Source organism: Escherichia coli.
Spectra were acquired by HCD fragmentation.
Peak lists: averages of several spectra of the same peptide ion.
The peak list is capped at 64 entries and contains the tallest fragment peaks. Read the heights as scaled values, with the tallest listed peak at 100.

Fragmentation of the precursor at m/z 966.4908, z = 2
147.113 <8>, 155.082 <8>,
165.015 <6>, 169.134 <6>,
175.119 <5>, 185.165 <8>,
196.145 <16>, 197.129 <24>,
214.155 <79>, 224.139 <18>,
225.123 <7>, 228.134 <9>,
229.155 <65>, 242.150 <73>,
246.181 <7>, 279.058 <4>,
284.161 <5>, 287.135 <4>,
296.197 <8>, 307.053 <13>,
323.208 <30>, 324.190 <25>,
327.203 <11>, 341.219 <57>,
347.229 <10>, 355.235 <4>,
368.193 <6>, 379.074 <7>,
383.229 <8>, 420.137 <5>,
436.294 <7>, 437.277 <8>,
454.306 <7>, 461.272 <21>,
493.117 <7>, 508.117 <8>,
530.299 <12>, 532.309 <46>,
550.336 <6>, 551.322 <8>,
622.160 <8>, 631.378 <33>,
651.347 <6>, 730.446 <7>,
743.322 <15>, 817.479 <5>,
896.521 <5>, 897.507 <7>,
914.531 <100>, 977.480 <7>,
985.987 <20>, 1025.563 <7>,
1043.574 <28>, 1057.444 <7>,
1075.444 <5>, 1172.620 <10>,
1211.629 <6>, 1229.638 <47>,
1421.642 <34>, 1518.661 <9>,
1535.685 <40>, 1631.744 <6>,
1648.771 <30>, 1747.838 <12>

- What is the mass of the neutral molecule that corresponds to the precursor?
  Subtract 1.00728 from the m/z and multiply the result by 2: 1930.967 Da.

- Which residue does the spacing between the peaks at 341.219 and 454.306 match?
  The gap equals 113.087 and corresponds to leucine or isoleucine (L/I), which has a residue mass of 113.084.

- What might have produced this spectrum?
  QIVLNC(diox)GEEPSVVANTVK [99%]

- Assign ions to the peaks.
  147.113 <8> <y1+>, 155.082 <8> <unassigned>,
165.015 <6> <unassigned>, 169.134 <6> <unassigned>,
175.119 <5> <unassigned>, 185.165 <8> <unassigned>,
196.145 <16> <unassigned>, 197.129 <24> <unassigned>,
214.155 <79> <a2+>, 224.139 <18> <b2-H2O+>,
225.123 <7> <b2-NH3+>, 228.134 <9> <internal LN>,
229.155 <65> <y2-NH3+>, 242.150 <73> <b2+>,
246.181 <7> <y2+>, 279.058 <4> <unassigned>,
284.161 <5> <internal PSV>, 287.135 <4> <internal ANT>,
296.197 <8> <unassigned>, 307.053 <13> <unassigned>,
323.208 <30> <b3-H2O+>, 324.190 <25> <b3-NH3+>,
327.203 <11> <internal VLN>, 341.219 <57> <b3+>,
347.229 <10> <y3+>, 355.235 <4> <unassigned>,
368.193 <6> <unassigned>, 379.074 <7> <unassigned>,
383.229 <8> <internal PSVV>, 420.137 <5> <unassigned>,
436.294 <7> <b4-H2O+>, 437.277 <8> <b4-NH3+>,
454.306 <7> <b4+>, 461.272 <21> <y4+>,
493.117 <7> <unassigned>, 508.117 <8> <unassigned>,
530.299 <12> <unassigned>, 532.309 <46> <y5+>,
550.336 <6> <b5-H2O+>, 551.322 <8> <b5-NH3+>,
622.160 <8> <unassigned>, 631.378 <33> <y6+>,
651.347 <6> <unassigned>, 730.446 <7> <y7+>,
743.322 <15> <unassigned>, 817.479 <5> <y8+>,
896.521 <5> <y9-H2O+>, 897.507 <7> <y9-NH3+>,
914.531 <100> <y9+>, 977.480 <7> <unassigned>,
985.987 <20> <unassigned>, 1025.563 <7> <y10-H2O+>,
1043.574 <28> <y10+>, 1057.444 <7> <unassigned>,
1075.444 <5> <unassigned>, 1172.620 <10> <y11+>,
1211.629 <6> <y12-H2O+>, 1229.638 <47> <y12+>,
1421.642 <34> <unassigned>, 1518.661 <9> <unassigned>,
1535.685 <40> <unassigned>, 1631.744 <6> <unassigned>,
1648.771 <30> <unassigned>, 1747.838 <12> <unassigned>

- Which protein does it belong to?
  Chaperonin GroEL (groEL, P0A6F5), residues 453 to 470.